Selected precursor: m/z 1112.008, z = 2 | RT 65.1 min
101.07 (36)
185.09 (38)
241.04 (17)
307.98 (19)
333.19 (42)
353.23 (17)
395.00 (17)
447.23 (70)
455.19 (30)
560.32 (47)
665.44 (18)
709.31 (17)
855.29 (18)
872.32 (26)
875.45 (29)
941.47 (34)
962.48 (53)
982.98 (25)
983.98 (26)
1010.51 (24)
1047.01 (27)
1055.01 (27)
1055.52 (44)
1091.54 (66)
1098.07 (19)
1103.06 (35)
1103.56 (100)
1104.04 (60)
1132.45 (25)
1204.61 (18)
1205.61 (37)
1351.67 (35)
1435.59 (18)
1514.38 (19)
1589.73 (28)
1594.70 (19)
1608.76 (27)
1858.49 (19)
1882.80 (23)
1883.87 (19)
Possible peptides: {"DPQNC(+57.02)QEFLESSEVINWK": "secure, 99%"}
Theoretical neutral mass: 2221.9950 Da
Intensity explained: 43%
Backbone bonds with an ion: 10 of 17
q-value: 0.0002
Protein: Glycine N-acyltransferase (Glyat, Q91XE0)
Organism: Mus musculus
Precursor neutral mass: 2222.001 Da
Order taken from the database: D1-N4, C5-E7, E13-V14, W17-K18
Interpreted peaks: y3 (447.23); y9 (1091.54); y8 (962.48); y4 (560.32); y2 (333.19); a2 (185.09); Imm-Q (101.07); y11 (1351.67); b4 (455.19); y7 (875.45); b7 (872.32); b9 (1132.45); y10 (1204.61); b12 (1435.59); b7-NH3 (855.29)

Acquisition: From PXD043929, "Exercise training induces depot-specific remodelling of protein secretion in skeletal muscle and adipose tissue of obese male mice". organism=Mus musculus. The peptides come from proteins digested with trypsin.